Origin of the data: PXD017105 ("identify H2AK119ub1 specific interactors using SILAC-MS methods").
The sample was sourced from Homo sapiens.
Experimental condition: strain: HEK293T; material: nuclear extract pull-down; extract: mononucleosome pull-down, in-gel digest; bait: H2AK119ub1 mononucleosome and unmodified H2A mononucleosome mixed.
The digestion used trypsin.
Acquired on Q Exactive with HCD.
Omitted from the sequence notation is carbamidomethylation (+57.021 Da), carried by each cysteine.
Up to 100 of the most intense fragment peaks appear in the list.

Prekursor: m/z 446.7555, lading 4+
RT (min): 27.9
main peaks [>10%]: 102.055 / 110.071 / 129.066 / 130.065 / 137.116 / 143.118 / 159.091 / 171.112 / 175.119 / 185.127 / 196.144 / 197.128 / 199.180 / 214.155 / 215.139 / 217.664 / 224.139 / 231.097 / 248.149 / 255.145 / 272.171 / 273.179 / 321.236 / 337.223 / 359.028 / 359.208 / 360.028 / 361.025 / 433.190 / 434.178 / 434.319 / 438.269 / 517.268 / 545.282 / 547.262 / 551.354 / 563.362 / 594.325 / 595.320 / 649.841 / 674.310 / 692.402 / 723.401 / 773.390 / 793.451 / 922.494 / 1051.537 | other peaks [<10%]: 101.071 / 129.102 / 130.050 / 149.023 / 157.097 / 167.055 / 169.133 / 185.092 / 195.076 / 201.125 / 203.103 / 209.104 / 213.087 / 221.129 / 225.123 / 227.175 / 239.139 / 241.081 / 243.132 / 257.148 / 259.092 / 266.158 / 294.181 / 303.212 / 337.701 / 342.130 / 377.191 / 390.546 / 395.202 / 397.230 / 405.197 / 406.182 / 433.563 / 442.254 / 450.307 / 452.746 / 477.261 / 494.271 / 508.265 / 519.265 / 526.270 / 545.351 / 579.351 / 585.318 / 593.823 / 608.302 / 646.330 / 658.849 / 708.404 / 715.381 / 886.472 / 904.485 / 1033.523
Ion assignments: 101.071 -> a1, 102.055 -> imm(E), 185.127 -> y1, 214.155 -> a2, 217.664 -> y3^2, 224.139 -> b2-H2O, 225.123 -> b2-NH3, 273.179 -> y4-H2O^2, 321.236 -> y2, 337.223 -> b3-H2O, 337.701 -> y5-H2O^2, 377.191 -> internal-EK[+8.0142]E-H2O, 395.202 -> internal-EK[+8.0142]E, 397.230 -> y6^2, 434.319 -> y3, 442.254 -> p-H2O^4, 450.307 -> b4-H2O, 452.746 -> y7-H2O^2, 477.261 -> y11^3, 517.268 -> y8-H2O^2, 526.270 -> y8^2, 545.351 -> y4-H2O, 563.362 -> y4, 579.351 -> b5-H2O, 585.318 -> y9-H2O^2, 594.325 -> y9^2, 649.841 -> y10-H2O^2, 658.849 -> y10^2, 692.402 -> y5, 793.451 -> y6, 904.485 -> y7-H2O, 922.494 -> y7, 1033.523 -> y8-H2O, 1051.537 -> y8
Candidate peptides:
#1 QIILEK[+8.0142]EETEELK[+8.0142]R[+10.0083], 0.99
Mods: a heavy SILAC label on K6, a heavy SILAC label on K13 and a heavy SILAC label on R14
Monoisotopic mass: 1782.9937 Da
Intensity explained: 37%
Species: Homo sapiens
Residues whose order the peaks leave open: Q1-I3